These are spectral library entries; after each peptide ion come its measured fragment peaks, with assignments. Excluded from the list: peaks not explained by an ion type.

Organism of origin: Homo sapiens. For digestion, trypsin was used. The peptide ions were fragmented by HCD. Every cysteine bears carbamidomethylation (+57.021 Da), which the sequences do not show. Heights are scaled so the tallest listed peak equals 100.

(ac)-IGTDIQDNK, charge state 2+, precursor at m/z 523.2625
* m/z 128.107 (I 100) "a1"
* m/z 129.102 (I 37) "y1-H2O"
* m/z 130.087 (I 11) "y1-NH3"
* m/z 131.082 (I 12) "int. GT-CO"
* m/z 147.113 (I 16) "y1"
* m/z 156.102 (I 30) "b1"
* m/z 159.076 (I 7) "int. GT"
* m/z 213.123 (I 8) "b2"
* m/z 244.129 (I 7) "y2-NH3"
* m/z 256.093 (I 21) "int. GTD-H2O"
* m/z 261.156 (I 39) "y2"
* m/z 274.103 (I 14) "int. GTD"
* m/z 376.183 (I 25) "y3"
* m/z 411.187 (I 7) "b4-H2O"
* m/z 436.710 (I 25) "y8-H2O²⁺"
* m/z 486.229 (I 10) "y4-H2O"
* m/z 487.216 (I 19) "y4-NH3"
* m/z 504.241 (I 28) "y4"
* m/z 617.326 (I 36) "y5"
* m/z 732.352 (I 39) "y6"
* m/z 833.403 (I 8) "y7"
* m/z 872.411 (I 28) "y8-H2O"
* m/z 890.422 (I 81) "y8"
Confidence: 0.99

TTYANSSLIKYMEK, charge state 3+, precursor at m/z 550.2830
* m/z 129.103 (I 24) "y1-H2O"
* m/z 130.087 (I 96) "y1-NH3"
* m/z 136.077 (I 100) "immonium Y"
* m/z 147.114 (I 21) "y1"
* m/z 175.109 (I 82) "a2"
* m/z 185.094 (I 13) "b2-H2O"
* m/z 202.084 (I 10) "int. NS"
* m/z 203.104 (I 46) "b2"
* m/z 207.115 (I 37) "int. YA-CO"
* m/z 235.109 (I 24) "int. YA"
* m/z 258.147 (I 14) "y2-H2O"
* m/z 276.159 (I 12) "y2"
* m/z 348.159 (I 10) "b3-H2O"
* m/z 407.199 (I 13) "y3"
* m/z 570.263 (I 35) "y4"
* m/z 606.823 (I 31) "y10²⁺"
* m/z 633.831 (I 10) "y11-NH3²⁺"
* m/z 642.340 (I 52) "y11²⁺"
* m/z 698.359 (I 41) "y5"
* m/z 723.874 (I 50) "y12²⁺"
* m/z 811.445 (I 29) "y6"
* m/z 924.531 (I 19) "y7"
* m/z 1011.567 (I 20) "y8"
* m/z 1098.592 (I 23) "y9"
* m/z 1212.640 (I 21) "y10"
Confidence: 0.99

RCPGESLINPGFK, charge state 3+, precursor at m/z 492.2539
* m/z 102.055 (I 20) "immonium E"
* m/z 120.081 (I 38) "immonium F"
* m/z 129.102 (I 81) "y1-H2O"
* m/z 130.086 (I 28) "y1-NH3"
* m/z 147.113 (I 43) "y1"
* m/z 227.101 (I 21) "b4-H2O²⁺"
* m/z 294.181 (I 18) "y2"
* m/z 317.139 (I 36) "b2"
* m/z 448.255 (I 100) "y4"
* m/z 471.212 (I 31) "b4"
* m/z 562.297 (I 33) "y5"
* m/z 572.260 (I 18) "a5"
* m/z 600.255 (I 37) "b5"
* m/z 669.275 (I 40) "b6-H2O"
* m/z 675.382 (I 36) "y6"
* m/z 687.286 (I 41) "b6"
* m/z 800.371 (I 22) "b7"
Confidence: 0.99

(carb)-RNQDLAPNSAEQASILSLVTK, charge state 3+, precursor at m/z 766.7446
* m/z 129.103 (I 4) "y1-H2O"
* m/z 147.113 (I 6) "y1"
* m/z 201.088 (I 3) "int. AE"
* m/z 201.124 (I 5) "int. SI"
* m/z 212.103 (I 16) "int. PN"
* m/z 248.161 (I 12) "y2"
* m/z 281.124 (I 15) "int. PNS-H2O"
* m/z 299.135 (I 7) "int. PNS"
* m/z 347.231 (I 7) "y3"
* m/z 499.214 (I 5) "int. PNSAE"
* m/z 547.346 (I 18) "y5"
* m/z 557.244 (I 13) "b4"
* m/z 660.432 (I 11) "y6"
* m/z 670.331 (I 26) "b5"
* m/z 741.366 (I 100) "b6"
* m/z 860.541 (I 21) "y8"
* m/z 931.587 (I 12) "y9"
* m/z 952.463 (I 5) "b8"
* m/z 1039.486 (I 4) "b9"
* m/z 1059.655 (I 12) "y10"
* m/z 1110.529 (I 6) "b10"
* m/z 1188.690 (I 4) "y11"
Confidence: 0.99